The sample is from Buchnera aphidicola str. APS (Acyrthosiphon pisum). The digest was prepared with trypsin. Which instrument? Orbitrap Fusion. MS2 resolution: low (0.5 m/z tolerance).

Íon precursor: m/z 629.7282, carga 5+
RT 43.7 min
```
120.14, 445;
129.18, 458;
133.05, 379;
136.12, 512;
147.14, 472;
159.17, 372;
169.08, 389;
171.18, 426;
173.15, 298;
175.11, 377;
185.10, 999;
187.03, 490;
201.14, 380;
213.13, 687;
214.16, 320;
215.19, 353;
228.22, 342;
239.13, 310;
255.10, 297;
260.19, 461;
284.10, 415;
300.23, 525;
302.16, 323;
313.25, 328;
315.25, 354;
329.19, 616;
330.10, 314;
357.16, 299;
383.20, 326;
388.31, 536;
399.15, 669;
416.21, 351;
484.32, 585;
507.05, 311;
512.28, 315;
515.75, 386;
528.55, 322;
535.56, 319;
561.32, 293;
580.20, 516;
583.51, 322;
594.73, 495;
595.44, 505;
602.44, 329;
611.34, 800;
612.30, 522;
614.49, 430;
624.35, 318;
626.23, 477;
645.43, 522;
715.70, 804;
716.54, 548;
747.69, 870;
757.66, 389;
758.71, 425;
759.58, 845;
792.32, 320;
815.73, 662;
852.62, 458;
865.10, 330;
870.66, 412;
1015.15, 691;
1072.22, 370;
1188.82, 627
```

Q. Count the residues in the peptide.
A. It contains 28 residues.

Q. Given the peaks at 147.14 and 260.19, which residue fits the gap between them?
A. Here the gap is 113.05, a match for leucine or isoleucine (L/I) with its residue mass of 113.08.

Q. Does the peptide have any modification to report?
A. No reportable modification.

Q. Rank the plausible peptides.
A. VDDYDALIPDADLVINLTPDKQHHSVIK
How sure: 0.99
Other candidates: none found

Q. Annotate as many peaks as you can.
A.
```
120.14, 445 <?>;
129.18, 458 <y_1-H2O+>;
133.05, 379 <?>;
136.12, 512 <Y immonium>;
147.14, 472 <y_1+>;
159.17, 372 <?>;
169.08, 389 <?>;
171.18, 426 <?>;
173.15, 298 <?>;
175.11, 377 <?>;
185.10, 999 <?>;
187.03, 490 <?>;
201.14, 380 <?>;
213.13, 687 <?>;
214.16, 320 <?>;
215.19, 353 <b_2+>;
228.22, 342 <?>;
239.13, 310 <?>;
255.10, 297 <?>;
260.19, 461 <y_2+>;
284.10, 415 <?>;
300.23, 525 <?>;
302.16, 323 <a_3+>;
313.25, 328 <?>;
315.25, 354 <?>;
329.19, 616 <?>;
330.10, 314 <?>;
357.16, 299 <?>;
383.20, 326 <?>;
388.31, 536 <?>;
399.15, 669 <?>;
416.21, 351 <?>;
484.32, 585 <?>;
507.05, 311 <?>;
512.28, 315 <?>;
515.75, 386 <?>;
528.55, 322 <?>;
535.56, 319 <?>;
561.32, 293 <?>;
580.20, 516 <?>;
583.51, 322 <y_5+>;
594.73, 495 <?>;
595.44, 505 <?>;
602.44, 329 <?>;
611.34, 800 <?>;
612.30, 522 <?>;
614.49, 430 <?>;
624.35, 318 <?>;
626.23, 477 <p-H2O^5>;
645.43, 522 <?>;
715.70, 804 <?>;
716.54, 548 <?>;
747.69, 870 <y_20+++>;
757.66, 389 <?>;
758.71, 425 <b_14++>;
759.58, 845 <?>;
792.32, 320 <b_7+>;
815.73, 662 <y_14++>;
852.62, 458 <?>;
865.10, 330 <y_15++>;
870.66, 412 <?>;
1015.15, 691 <?>;
1072.22, 370 <y_19++>;
1188.82, 627 <y_10+>
```

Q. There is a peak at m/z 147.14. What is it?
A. m/z: 147.14 | Ion: y_1+ | Description: the last residue (K), charge 1+

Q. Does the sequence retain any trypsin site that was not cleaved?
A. 1 altogether: after K21.

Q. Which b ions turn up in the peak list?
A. b2, b7 and b14.